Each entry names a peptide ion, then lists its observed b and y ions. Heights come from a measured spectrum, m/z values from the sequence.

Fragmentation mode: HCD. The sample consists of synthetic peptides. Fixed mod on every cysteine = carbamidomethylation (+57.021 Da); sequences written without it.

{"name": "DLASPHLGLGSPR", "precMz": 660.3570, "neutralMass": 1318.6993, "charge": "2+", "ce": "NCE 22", "mass": [175.119, 229.118, 272.172, 300.155, 359.204, 387.187, 416.225, 418.741, 467.267, 484.240, 510.783, 529.309, 546.301, 586.331, 602.844, 621.299, 699.415, 734.383, 791.405, 836.474, 904.489, 933.526, 961.510, 1020.559, 1048.542, 1091.596], "abundance": [200, 2700, 1100, 3401, 800, 3701, 1801, 1700, 10000, 200, 6001, 600, 5498, 3701, 5298, 1100, 1500, 1899, 300, 700, 800, 5098, 300, 1200, 400, 600], "ion": ["y1", "b2", "y2", "b3", "y3", "b4", "y4", "y8^2+", "y9^2+", "b5", "y10^2+", "y5", "y11^2+", "y6", "y12^2+", "b6", "y7", "b7", "b8", "y8", "b9", "y9", "b10", "y10", "b11", "y11"]}

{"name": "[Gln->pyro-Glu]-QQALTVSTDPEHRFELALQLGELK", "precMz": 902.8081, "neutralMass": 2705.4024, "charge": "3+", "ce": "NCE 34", "mass": [147.113, 240.098, 260.197, 311.135, 389.239, 424.219, 446.261, 525.267, 559.345, 687.404, 777.444, 800.488, 812.415, 871.525, 890.491, 948.005, 984.609, 998.529, 1042.045, 1091.579, 1113.651, 1142.103, 1260.720], "abundance": [1600, 5200, 2400, 10000, 400, 1500, 2100, 2200, 1400, 700, 700, 500, 400, 600, 3101, 300, 500, 200, 1400, 500, 300, 500, 300], "ion": ["y1", "b2", "y2", "b3", "y3", "b4", "y4", "b5", "y5", "y6", "y13^2+", "y7", "b8", "y8", "y15^2+", "y16^2+", "y9", "y17^2+", "y18^2+", "y19^2+", "y10", "y20^2+", "y11"]}

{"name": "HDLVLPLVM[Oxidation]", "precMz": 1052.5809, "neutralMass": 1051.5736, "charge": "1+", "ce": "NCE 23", "mass": [253.093, 265.122, 366.177, 465.246, 475.258, 578.330, 588.343, 675.382, 687.411, 788.466, 800.495, 887.535, 915.522], "abundance": [200, 300, 300, 1400, 9800, 10000, 2900, 500, 300, 2200, 500, 7700, 200], "ion": ["b2", "y2", "b3", "b4", "y4", "b5", "y5", "b6", "y6", "b7", "y7", "b8", "y8"]}

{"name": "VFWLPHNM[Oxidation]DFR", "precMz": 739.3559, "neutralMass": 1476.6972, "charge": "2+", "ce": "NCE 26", "mass": [175.119, 247.144, 322.187, 418.179, 433.223, 466.706, 546.307, 616.287, 689.822, 932.404, 1045.488, 1156.524], "abundance": [400, 700, 2700, 400, 4800, 3799, 1400, 2000, 500, 10000, 1200, 700], "ion": ["y1", "b2", "y2", "y6^2+", "b3", "y7^2+", "b4", "y9^2+", "y10^2+", "y7", "y8", "b9"]}

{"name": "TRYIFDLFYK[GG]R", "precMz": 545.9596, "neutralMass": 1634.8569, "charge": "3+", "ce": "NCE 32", "mass": [175.119, 258.156, 290.664, 364.198, 398.703, 417.257, 420.740, 421.219, 534.303, 580.320, 681.372, 727.389, 796.399, 840.473, 909.483, 955.500, 1056.551], "abundance": [800, 300, 500, 800, 500, 2000, 200, 400, 2600, 7202, 700, 6499, 10000, 1100, 3501, 900, 700], "ion": ["y1", "b2", "y3^2+", "y4^2+", "b6^2+", "y2", "y5^2+", "b3", "b4", "y3", "b5", "y4", "b6", "y5", "b7", "y6", "b8"]}

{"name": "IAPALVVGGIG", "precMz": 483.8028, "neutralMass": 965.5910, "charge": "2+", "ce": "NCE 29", "mass": [185.128, 189.123, 246.145, 282.181, 303.166, 353.218, 402.235, 466.302, 501.303, 565.371, 664.439, 778.482], "abundance": [5000, 6099, 1500, 8701, 2900, 7100, 7598, 5898, 900, 8799, 800, 10000], "ion": ["b2", "y2", "y3", "b3", "y4", "b4", "y5", "b5", "y6", "b6", "b7", "b9"]}

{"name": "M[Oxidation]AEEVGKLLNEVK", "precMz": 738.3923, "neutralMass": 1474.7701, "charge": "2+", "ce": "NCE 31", "mass": [147.113, 219.080, 246.181, 348.122, 375.224, 450.779, 477.165, 489.267, 500.314, 551.284, 564.835, 576.233, 602.351, 615.805, 629.356, 664.875, 715.435, 761.350, 843.530, 874.434, 900.551, 987.518, 999.620, 1128.662, 1230.604, 1257.705, 1328.742, 1329.672], "abundance": [3601, 5698, 3701, 3799, 700, 300, 4399, 2100, 600, 500, 800, 1700, 2100, 1400, 2300, 700, 2800, 400, 700, 1200, 10000, 1200, 4099, 3601, 1400, 2100, 900, 900], "ion": ["y1", "b2", "y2", "b3", "y3", "y8^2+", "b4", "y4", "y9^2+", "b10^2+", "y10^2+", "b5", "y5", "b11^2+", "y11^2+", "y12^2+", "y6", "b7", "y7", "b8", "y8", "b9", "y9", "y10", "b11", "y11", "y12", "b12"]}

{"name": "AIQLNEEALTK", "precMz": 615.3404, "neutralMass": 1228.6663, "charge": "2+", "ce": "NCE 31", "mass": [147.113, 185.128, 248.160, 313.187, 361.245, 402.709, 426.271, 432.282, 523.280, 561.324, 579.822, 690.367, 804.410, 869.436, 917.494, 1045.552, 1083.568], "abundance": [3799, 5200, 3101, 5898, 2000, 400, 700, 2600, 1500, 2600, 300, 2900, 8999, 300, 10000, 6602, 200], "ion": ["y1", "b2", "y2", "b3", "y3", "y7^2+", "b4", "y4", "y9^2+", "y5", "y10^2+", "y6", "y7", "b8", "y8", "y9", "b10"]}

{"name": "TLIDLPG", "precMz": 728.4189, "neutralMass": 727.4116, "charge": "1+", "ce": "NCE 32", "mass": [173.092, 215.139, 286.176, 328.223, 443.250, 556.334], "abundance": [5000, 7500, 1100, 1200, 10000, 1000], "ion": ["y2", "b2", "y3", "b3", "b4", "b5"]}

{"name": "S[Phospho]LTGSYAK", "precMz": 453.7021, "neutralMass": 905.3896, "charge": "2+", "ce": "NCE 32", "mass": [147.113, 218.150, 281.090, 382.137, 468.245, 525.267, 626.314], "abundance": [10000, 2800, 400, 100, 1300, 3101, 3799], "ion": ["y1", "y2", "b2", "b3", "y4", "y5", "y6"]}

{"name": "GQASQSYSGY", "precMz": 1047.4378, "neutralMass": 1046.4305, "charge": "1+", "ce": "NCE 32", "mass": [182.081, 186.087, 239.103, 257.124, 326.135, 344.156, 489.198, 559.247, 576.230, 704.289, 722.310, 791.321, 809.342, 862.358, 866.364], "abundance": [1700, 10000, 1400, 7300, 6299, 5098, 3401, 3301, 3201, 4099, 1400, 1600, 1000, 500, 500], "ion": ["y1", "b2", "y2", "b3", "y3", "b4", "y4", "b6", "y5", "y6", "b7", "y7", "b8", "y8", "b9"]}

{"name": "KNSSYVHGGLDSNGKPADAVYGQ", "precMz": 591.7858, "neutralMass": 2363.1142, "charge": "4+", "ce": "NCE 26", "mass": [147.076, 204.098, 367.161, 408.704, 437.214, 465.725, 466.230, 522.267, 571.617, 579.781, 580.273, 609.959, 633.638, 666.661, 678.989, 679.341, 680.318, 708.829, 717.847, 721.015, 740.022, 772.876, 816.400, 856.921, 914.435, 949.953, 999.487], "abundance": [8101, 8799, 4299, 800, 400, 400, 200, 700, 700, 1700, 700, 1400, 6499, 10000, 300, 1200, 1300, 900, 700, 1200, 1400, 1899, 600, 400, 500, 2000, 2400], "ion": ["y1", "y2", "y3", "b7^2+", "b8^2+", "b9^2+", "y4", "b10^2+", "b17^3+", "b11^2+", "b5", "b18^3+", "b19^3+", "b20^3+", "y20^3+", "b6", "b13^2+", "b14^2+", "y14^2+", "b21^3+", "b22^3+", "b15^2+", "b7", "b17^2+", "b18^2+", "b19^2+", "b20^2+"]}

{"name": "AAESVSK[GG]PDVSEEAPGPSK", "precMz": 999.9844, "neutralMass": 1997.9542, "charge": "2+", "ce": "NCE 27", "mass": [143.081, 272.124, 331.198, 359.156, 388.219, 458.225, 485.272, 545.257, 556.309, 685.352, 727.860, 771.376, 787.394, 814.394, 820.910, 864.426, 901.426, 928.947, 1000.495, 1098.543, 1115.521, 1212.574, 1443.660, 1454.712, 1514.697, 1541.744, 1640.813], "abundance": [200, 200, 100, 500, 200, 500, 2700, 300, 700, 200, 500, 700, 2500, 200, 300, 500, 900, 200, 5298, 300, 200, 10000, 200, 700, 500, 1801, 200], "ion": ["b2", "b3", "y3", "b4", "y4", "b5", "y5", "b6", "y6", "y7", "y13^2+", "y14^2+", "b7", "y8", "y15^2+", "y16^2+", "y9", "y17^2+", "y10", "b10", "y11", "y12", "b13", "y13", "b14", "y14", "y15"]}

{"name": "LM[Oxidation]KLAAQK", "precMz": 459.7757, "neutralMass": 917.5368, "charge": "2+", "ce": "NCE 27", "mass": [147.113, 261.127, 275.171, 329.716, 346.208, 389.222, 403.234, 417.246, 530.330, 644.380, 658.425], "abundance": [2600, 2800, 500, 1200, 900, 800, 4700, 2200, 3101, 600, 10000], "ion": ["y1", "b2", "y2", "y6^2+", "y3", "b3", "y7^2+", "y4", "y5", "b6", "y6"]}